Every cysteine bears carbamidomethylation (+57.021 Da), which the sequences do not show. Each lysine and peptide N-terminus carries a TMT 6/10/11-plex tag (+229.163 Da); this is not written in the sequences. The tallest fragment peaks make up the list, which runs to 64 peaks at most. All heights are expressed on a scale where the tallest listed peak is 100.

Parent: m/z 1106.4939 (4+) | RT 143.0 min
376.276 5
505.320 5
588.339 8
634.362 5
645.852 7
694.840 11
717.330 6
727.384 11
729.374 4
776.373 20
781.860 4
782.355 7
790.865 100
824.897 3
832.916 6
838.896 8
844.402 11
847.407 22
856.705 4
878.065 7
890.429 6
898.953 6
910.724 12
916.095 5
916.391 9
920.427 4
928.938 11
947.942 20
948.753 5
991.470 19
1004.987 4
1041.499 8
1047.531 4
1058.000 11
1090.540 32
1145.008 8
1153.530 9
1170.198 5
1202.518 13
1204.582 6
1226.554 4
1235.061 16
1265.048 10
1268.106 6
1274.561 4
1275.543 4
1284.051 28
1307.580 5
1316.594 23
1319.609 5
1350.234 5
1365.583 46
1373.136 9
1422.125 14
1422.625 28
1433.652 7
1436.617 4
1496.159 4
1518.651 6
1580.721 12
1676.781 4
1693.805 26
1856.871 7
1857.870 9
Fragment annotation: y1 +K 376.28, y2 +E 505.32, y3 +E 634.36, y5 +S(ph)D 916.39, y7^2+ +DK 694.84, y8^2+ +Y 776.37, y9^2+ +I 832.92, y10^2+ +D 890.43, y11^2+ +D 947.94, y14^2+ +S(ph)NI 1145.01, y15^2+ +D 1202.52, y16^2+ +Y 1284.05, y17^2+ +Y 1365.58, y17^3+ 910.72, y18^2+ +I 1422.13, b5 729.37, b6 +D 844.40, b7 +F 991.47, b8 +V 1090.54, b9 +N 1204.58, b10 +D 1319.61, b11 +N 1433.65, b12 +F 1580.72, b13 +I 1693.81, b14 +Y 1856.87, y6-H3PO4^2+ 588.34, y7-H3PO4^2+ 645.85, y8-H3PO4^2+ 727.38, y11-H3PO4^2+ 898.95, y15-H3PO4^2+ 1153.53, y16-H3PO4^2+ 1235.06, y16-NH3^2+ 1275.54, y17-H3PO4^2+ 1316.59, y18-H3PO4^2+ 1373.14, b13-NH3 1676.78, y18^2+ 13C 1422.63, b14 13C 1857.87
First choice: GNVNDDFVNDNFIYYDS(ph)NIDDIYDKS(ph)DEEK
Confidence: 99%
Other candidates: nothing close
Theoretical neutral mass: 4421.9387 Da; Error: +1.8 ppm; Explained intensity: 64%; Bonds covered: 21 of 29; From protein: Ubiquitin-like protein, putative (PF3D7_0922100, Q8I2T2); Organism: Plasmodium falciparum; Neutral mass: 4421.946 Da

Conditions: Sampled organism(s): Plasmodium falciparum 3D7. Experimental condition: strain: 3D7 DiCre PP7-HA:loxP; material: schizonts (saponin-lysed parasite pellet); medium: RPMI 1640 with Albumax II in human erythrocytes; extract: SMOAC phosphopeptide enrichment, basic reversed-phase fractionation; tmt channels: vehicle (DMSO) vs rapamycin-induced PP7 disruption, 5 each; fraction: fraction 4. Digestion: trypsin. Spectra were acquired by CID fragmentation; the instrument was Orbitrap Eclipse.